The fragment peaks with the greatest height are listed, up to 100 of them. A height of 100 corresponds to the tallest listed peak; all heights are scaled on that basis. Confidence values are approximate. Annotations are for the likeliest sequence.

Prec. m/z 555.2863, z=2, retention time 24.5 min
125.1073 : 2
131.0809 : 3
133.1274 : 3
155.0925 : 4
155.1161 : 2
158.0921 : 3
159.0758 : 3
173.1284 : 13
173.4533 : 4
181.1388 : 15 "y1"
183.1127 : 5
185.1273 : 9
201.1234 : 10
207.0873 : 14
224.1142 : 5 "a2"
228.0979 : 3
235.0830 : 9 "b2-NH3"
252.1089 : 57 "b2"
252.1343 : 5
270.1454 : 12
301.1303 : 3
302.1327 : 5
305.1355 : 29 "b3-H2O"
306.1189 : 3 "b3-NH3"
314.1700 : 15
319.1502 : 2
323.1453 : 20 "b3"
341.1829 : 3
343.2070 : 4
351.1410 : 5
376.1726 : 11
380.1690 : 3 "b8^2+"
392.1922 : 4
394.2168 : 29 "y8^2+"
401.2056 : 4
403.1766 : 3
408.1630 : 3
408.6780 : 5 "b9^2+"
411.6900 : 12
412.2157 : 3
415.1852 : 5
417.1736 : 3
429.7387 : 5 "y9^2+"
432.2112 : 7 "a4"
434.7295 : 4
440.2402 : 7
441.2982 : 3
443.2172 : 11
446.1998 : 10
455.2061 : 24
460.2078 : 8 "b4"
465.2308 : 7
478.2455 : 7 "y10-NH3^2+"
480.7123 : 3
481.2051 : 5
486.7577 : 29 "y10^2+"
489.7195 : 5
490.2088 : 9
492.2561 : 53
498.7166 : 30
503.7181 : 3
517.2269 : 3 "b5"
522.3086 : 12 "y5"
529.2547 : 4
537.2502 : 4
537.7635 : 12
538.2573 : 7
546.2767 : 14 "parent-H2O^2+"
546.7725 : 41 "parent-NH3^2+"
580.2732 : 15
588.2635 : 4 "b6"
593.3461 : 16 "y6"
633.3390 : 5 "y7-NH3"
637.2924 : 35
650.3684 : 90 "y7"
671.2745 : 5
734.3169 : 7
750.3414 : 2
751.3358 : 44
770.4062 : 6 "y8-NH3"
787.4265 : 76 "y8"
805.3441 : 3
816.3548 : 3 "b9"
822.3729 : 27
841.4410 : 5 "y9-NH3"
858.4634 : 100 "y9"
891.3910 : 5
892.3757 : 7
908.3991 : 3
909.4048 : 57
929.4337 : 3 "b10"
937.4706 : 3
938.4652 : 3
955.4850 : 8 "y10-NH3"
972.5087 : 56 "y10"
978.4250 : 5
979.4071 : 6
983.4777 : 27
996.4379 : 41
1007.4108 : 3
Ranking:
  HNAHGAGNGLR(+6)	99%
Modified residues: a heavy SILAC label on R11
Calculated mass: 1108.5582 Da
Precursor error: -0.1 ppm
Intensity explained: 50%
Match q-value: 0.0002
Protein: Protein phosphatase 1B (PPM1B, O75688)
Protein positions: 13-23
Protein's organism: Homo sapiens
Measured neutral mass: 1108.558 Da
Order not shown by the fragments: G7-N8

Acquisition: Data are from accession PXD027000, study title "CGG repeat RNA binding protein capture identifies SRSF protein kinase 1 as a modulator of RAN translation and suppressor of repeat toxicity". Derived from Homo sapiens. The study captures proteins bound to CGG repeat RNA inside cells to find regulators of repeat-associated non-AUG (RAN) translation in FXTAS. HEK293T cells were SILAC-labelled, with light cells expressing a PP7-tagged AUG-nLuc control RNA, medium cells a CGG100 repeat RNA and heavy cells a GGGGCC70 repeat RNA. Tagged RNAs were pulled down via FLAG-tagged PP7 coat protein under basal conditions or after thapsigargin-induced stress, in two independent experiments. Experimental condition: strain: HEK293T; material: cells; extract: FLAG pull-down of PP7-tagged RNA. Digestion of the proteins employed trypsin. Fragment spectra were generated by HCD and measured on Orbitrap Fusion.